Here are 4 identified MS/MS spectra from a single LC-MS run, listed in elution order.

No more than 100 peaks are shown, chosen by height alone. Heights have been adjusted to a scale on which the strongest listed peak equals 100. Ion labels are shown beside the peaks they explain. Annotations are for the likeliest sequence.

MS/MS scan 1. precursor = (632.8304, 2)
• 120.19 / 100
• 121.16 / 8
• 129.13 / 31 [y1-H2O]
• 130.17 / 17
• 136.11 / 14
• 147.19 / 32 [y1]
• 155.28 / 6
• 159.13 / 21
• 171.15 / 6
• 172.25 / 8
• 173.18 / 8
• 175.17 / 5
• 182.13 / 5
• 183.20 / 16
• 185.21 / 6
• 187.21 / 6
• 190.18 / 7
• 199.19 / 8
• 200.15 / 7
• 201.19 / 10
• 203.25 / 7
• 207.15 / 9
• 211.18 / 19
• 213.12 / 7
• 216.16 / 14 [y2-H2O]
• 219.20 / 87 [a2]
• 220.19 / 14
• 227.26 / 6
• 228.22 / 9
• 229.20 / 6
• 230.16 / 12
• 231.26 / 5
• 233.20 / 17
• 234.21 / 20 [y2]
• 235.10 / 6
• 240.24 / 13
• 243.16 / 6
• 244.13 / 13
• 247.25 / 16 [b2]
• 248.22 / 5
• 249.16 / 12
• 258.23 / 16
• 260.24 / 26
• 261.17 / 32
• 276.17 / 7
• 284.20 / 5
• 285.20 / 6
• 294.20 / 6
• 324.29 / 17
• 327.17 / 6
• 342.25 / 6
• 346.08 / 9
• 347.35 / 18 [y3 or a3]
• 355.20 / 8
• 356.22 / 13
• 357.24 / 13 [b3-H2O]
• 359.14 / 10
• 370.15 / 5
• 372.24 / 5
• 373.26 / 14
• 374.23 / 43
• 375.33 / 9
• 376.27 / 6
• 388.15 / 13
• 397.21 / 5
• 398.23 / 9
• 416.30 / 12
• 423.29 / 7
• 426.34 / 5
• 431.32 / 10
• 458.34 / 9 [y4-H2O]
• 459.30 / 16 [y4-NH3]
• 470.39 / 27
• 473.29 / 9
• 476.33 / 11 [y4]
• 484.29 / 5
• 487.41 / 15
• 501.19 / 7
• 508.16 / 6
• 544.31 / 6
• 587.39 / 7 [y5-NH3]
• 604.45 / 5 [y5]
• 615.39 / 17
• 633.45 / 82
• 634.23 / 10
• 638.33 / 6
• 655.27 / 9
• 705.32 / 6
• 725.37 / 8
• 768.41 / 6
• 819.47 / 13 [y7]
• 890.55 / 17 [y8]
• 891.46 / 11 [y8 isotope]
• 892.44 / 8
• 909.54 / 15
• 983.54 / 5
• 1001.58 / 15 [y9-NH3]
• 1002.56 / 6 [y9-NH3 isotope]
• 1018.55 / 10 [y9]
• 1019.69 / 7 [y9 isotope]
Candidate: FVQANTQELSK
Assignment confidence: near certain
Modified residues: none
Formula: C55H89N15O19
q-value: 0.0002
Source protein: Serrate RNA effector molecule homolog (LOC413091, A0A7M7R9C2)

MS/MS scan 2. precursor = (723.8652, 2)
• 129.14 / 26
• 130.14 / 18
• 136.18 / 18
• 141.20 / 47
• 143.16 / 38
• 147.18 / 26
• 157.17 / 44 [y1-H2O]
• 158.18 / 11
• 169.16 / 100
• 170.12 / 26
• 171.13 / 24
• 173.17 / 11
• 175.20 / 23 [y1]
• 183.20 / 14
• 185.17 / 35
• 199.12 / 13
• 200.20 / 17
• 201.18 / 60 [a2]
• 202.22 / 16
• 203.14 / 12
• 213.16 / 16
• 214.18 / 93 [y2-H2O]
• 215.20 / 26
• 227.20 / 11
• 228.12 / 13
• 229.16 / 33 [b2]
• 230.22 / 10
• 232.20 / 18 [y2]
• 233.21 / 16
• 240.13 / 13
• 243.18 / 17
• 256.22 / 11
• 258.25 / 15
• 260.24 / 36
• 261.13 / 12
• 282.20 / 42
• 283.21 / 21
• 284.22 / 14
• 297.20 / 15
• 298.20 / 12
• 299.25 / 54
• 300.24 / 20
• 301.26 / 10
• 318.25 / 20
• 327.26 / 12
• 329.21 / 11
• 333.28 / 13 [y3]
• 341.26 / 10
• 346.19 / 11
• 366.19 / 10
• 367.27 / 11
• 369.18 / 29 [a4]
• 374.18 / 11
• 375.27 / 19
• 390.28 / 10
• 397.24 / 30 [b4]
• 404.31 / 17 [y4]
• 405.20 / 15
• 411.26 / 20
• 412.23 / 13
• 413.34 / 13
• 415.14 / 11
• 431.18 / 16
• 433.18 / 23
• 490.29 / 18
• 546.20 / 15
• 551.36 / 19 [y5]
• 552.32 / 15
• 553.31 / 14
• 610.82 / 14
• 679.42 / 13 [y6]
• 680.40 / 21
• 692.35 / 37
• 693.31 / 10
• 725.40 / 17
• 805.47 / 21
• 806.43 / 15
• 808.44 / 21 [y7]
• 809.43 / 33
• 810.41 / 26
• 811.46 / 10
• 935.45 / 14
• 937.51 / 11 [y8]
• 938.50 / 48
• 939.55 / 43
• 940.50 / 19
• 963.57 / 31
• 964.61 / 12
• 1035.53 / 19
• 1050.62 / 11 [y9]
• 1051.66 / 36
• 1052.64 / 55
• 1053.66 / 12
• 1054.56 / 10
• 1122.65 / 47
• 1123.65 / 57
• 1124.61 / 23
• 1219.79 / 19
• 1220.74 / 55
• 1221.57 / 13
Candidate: VEPALEEQFATGR
Assignment confidence: very likely
Modified residues: none
Formula: C63H99N17O22
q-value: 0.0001

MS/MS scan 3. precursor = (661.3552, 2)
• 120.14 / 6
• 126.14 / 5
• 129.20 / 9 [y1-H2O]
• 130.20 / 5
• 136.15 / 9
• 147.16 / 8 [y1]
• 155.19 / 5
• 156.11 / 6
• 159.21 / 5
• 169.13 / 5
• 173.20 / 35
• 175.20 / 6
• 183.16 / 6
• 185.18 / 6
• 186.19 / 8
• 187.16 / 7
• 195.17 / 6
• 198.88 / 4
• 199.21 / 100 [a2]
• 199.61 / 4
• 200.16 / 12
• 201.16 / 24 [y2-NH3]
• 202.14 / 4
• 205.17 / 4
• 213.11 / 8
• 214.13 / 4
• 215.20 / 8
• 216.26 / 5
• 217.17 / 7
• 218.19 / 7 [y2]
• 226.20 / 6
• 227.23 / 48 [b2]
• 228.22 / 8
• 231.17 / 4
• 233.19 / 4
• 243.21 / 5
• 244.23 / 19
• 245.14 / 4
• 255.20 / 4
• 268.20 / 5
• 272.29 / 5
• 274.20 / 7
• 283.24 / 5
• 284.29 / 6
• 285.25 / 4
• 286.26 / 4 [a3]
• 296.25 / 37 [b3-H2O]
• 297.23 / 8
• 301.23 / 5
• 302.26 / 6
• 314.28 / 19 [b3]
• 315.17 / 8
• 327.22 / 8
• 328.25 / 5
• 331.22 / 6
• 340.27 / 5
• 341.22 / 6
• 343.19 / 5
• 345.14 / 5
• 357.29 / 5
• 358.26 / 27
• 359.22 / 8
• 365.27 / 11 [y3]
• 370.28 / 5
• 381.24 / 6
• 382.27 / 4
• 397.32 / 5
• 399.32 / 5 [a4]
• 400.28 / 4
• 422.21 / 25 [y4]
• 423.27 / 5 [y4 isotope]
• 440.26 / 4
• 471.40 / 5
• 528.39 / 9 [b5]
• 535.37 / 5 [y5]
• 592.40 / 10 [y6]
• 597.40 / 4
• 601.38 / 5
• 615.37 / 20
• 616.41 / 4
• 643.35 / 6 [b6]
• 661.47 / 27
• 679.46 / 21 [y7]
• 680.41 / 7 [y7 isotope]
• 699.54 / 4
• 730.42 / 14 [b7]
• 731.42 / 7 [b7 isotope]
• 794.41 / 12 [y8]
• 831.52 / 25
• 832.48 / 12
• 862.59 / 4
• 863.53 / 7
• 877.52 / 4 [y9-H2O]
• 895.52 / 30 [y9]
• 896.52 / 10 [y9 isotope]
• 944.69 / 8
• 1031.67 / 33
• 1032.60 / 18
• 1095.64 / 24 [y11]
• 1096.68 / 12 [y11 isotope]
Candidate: ILSITDSGIGM(ox)AK
Assignment confidence: near certain
Modified residues: oxidation on M11
Formula: C56H100N14O20S
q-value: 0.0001
Source protein: Heat shock protein 83 (412150, A0A7M7R608)

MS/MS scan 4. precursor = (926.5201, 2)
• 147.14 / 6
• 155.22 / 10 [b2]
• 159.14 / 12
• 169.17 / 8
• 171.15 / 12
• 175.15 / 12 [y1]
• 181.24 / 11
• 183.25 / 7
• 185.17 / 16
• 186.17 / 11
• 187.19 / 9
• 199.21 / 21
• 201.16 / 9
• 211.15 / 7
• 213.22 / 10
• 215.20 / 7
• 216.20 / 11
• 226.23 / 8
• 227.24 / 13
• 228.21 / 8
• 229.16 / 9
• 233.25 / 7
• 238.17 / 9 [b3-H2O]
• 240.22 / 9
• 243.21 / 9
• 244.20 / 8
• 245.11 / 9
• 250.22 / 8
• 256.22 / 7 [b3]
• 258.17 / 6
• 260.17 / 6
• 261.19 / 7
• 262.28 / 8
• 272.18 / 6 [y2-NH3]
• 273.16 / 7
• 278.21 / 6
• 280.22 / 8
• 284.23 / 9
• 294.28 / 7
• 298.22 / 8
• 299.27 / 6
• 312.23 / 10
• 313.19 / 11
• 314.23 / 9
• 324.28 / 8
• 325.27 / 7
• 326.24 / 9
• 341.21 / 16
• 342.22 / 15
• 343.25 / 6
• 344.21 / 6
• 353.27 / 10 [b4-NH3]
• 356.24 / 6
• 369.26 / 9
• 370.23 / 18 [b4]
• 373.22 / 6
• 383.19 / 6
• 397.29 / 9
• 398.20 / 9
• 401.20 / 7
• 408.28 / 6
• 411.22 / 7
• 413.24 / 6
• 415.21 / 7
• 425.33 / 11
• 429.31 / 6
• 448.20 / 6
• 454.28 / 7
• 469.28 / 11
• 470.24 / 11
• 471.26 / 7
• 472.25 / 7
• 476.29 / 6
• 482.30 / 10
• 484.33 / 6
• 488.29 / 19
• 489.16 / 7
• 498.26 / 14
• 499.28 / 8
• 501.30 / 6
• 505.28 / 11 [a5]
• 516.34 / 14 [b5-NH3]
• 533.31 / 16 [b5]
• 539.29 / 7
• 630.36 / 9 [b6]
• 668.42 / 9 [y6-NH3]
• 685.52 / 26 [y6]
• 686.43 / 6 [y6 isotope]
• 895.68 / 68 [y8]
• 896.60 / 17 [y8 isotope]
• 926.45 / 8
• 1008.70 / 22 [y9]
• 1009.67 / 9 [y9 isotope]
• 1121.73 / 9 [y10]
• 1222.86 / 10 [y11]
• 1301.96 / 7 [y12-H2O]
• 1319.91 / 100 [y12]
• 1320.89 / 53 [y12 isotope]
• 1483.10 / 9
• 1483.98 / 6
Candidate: GPTNYPTLLPIPVSINR
Assignment confidence: near certain
Modified residues: none
Formula: C85H138N22O24
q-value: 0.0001
Source protein: Sortilin-related receptor (408987, A0A7M7H280)

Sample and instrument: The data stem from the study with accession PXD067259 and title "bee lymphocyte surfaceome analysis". The sample material stems from Apis mellifera. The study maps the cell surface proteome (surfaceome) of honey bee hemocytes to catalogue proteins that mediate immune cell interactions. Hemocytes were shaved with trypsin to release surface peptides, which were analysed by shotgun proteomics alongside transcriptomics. Hemolymph hemocytes pelleted, washed with EDTA-DPBS or EDTA-ABC, cell-surface shaving with trypsin 1 h at 37°C, supernatant further digested 16 h, Omix tip cleanup; nano LC (uPAC column) on Orbitrap Exploris 240, 60 min DDA shotgun. Experimental condition: material: hemocytes; extract: cell-surface tryptic shaving peptides. enzyme=trypsin. The instrument was Orbitrap Exploris 240, and the fragmentation method was HCD. Fragment m/z values are accurate only to about 0.5.